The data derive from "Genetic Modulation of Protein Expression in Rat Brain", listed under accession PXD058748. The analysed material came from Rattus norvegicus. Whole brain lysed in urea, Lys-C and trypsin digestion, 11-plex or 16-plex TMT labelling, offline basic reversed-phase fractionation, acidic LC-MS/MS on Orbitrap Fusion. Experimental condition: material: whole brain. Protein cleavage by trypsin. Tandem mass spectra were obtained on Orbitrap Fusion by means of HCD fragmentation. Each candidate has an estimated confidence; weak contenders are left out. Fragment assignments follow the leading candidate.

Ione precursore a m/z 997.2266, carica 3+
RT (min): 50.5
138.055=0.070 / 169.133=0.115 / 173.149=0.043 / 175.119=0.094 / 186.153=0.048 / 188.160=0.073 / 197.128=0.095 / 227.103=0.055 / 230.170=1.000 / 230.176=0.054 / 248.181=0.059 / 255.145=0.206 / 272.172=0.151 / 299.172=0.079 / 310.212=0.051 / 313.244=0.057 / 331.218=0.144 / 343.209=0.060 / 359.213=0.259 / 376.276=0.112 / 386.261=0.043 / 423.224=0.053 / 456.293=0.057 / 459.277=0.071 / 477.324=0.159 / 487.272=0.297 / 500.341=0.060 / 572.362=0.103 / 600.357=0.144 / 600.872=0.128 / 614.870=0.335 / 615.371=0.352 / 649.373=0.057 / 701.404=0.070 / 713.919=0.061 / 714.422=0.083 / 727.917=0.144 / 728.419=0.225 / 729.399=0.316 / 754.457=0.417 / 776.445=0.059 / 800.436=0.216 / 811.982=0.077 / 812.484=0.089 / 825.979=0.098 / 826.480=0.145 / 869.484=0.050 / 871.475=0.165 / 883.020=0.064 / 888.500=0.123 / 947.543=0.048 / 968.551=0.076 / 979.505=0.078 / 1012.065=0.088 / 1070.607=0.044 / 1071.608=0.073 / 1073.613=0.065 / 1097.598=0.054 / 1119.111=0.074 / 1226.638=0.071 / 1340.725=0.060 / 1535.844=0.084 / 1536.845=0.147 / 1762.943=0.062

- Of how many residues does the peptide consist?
  23 residues.

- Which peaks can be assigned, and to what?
  y1 (175.119), y2 (272.172), y3 (343.209), y4 (456.293), y7 (754.457), y8 (869.484), y9 (968.551), y10 (1097.598), y11 (1226.638), y14 (1535.844), b1 (359.213), b2 (487.272), b3 (600.357), b4 (729.399), b5 (800.436), b6 (871.475), b7++ (614.870), b9++ (727.917), b10++ (776.445), b11++ (825.979), y2-NH3 (255.145), a1 (331.218), a2 (459.277), a3 (572.362), a4 (701.404), internal PV-CO (169.133), internal PV (197.128), internal PE (227.103), internal LAN (299.172), internal PVI (310.212), internal PEPV (423.224), internal AAK[TMT6plex] (500.341), cleaved tag (230.170), b7++ isotope (615.371), b9++ isotope (728.419), b11++ isotope (826.480), y14 isotope (1536.845)

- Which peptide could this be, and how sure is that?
  #1 [TMT6plex]-EQLEAAK[TMT6plex]PEPVIEEVDLANLAPR, almost certain, 99%

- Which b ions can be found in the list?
  b1, b2, b3, b4, b5, b6, b7, b9, b10 and b11.

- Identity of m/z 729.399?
  The ion b4 accounts for m/z 729.399: the first 4 residues (EQLE), charge 1+.